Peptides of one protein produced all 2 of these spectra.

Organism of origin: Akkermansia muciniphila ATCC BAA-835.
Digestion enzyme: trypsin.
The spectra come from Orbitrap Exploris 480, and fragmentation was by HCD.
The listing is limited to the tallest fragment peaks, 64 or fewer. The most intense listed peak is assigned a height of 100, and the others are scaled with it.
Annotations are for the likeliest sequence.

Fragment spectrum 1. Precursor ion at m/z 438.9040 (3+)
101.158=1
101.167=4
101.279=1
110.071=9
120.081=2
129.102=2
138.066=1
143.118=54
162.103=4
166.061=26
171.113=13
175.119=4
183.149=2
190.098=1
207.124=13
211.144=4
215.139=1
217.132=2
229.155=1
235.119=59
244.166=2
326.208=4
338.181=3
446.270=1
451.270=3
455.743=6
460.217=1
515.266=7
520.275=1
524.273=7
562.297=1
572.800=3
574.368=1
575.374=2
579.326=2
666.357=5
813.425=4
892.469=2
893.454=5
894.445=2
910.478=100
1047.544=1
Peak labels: Imm-H 110.071; Imm-F 120.081; a2 143.118; b2 171.113; y1 175.119; PH-CO internal 207.124; PH internal 235.119; y2 338.181; y3 451.270; y7++ 455.743; PFSQ internal 460.217; y8-H2O++ 515.266; y8++ 524.273; y4-NH3 562.297; y9++ 572.800; y4 579.326; y5 666.357; y6 813.425; y7-H2O 892.469; y7-NH3 893.454; y7 910.478; y8 1047.544
Peptide: AVPHPFSQLYR, probability 0.99

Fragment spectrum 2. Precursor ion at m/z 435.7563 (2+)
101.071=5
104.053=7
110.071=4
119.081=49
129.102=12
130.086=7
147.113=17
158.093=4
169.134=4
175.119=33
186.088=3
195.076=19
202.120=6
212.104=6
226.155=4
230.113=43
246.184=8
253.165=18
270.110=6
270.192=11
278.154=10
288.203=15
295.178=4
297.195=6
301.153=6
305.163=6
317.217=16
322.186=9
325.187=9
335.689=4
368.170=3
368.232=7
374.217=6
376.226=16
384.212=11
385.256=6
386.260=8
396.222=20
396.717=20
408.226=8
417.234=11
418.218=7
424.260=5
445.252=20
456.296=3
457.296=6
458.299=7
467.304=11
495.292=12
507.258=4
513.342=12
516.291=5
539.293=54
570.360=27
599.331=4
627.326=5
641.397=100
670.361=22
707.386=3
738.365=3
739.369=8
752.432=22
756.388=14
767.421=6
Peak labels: Imm-Q 101.071; y1-H2O 129.102; y1-NH3 130.086; y1 147.113; a2 202.120; b2-H2O 212.104; b2 230.113; y2 246.184; b3 301.153; y3 317.217; AGPV internal 325.187; y5 513.342; y6 570.360; y7 641.397; y8-NH3 752.432
Peptide: TQAGPVAVK, probability 0.99

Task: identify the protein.
Peptidase M23 (Amuc_0465, B2UNJ1).

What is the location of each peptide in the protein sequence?
TQAGPVAVK (75-83), AVPHPFSQLYR (306-316).

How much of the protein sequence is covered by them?
Out of 347 residues, 20; that is 6%.